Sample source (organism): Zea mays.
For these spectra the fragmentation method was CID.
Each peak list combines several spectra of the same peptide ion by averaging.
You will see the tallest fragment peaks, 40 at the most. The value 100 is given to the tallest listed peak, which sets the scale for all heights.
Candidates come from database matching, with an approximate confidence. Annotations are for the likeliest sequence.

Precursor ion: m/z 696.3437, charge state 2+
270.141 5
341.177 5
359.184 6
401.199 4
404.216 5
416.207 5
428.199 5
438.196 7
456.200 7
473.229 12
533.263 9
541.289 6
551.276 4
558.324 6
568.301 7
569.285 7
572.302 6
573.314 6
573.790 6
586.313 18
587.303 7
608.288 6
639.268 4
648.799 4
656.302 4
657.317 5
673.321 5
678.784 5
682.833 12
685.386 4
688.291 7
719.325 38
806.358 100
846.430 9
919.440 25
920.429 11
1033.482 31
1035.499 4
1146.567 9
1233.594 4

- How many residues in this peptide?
  The peptide is 13 residues long.

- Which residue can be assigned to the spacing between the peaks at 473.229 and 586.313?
  Difference 113.084, in line with leucine or isoleucine (L/I) (residue mass 113.084).

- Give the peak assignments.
  341.177 [b4-H2O+], 359.184 [b4+], 456.200 [b5-NH3+], 473.229 [b5+], 533.263 [y4+], 558.324 [a6+], 568.301 [b6-H2O+], 569.285 [b6-NH3+], 573.790 [y10++], 586.313 [b6+], 719.325 [y6+], 806.358 [y7+], 919.440 [y8+], 920.429 [y8+ isotope], 1033.482 [y9+], 1146.567 [y10+], 1233.594 [y11+]

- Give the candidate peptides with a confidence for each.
  1. ASSLNISGEEAWK (prob. 0.99)

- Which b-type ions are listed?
  b4, b5 and b6.

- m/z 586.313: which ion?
  The ion b6+ gives the peak at m/z 586.313; it corresponds to the first 6 residues (ASSLNI), charge 1+.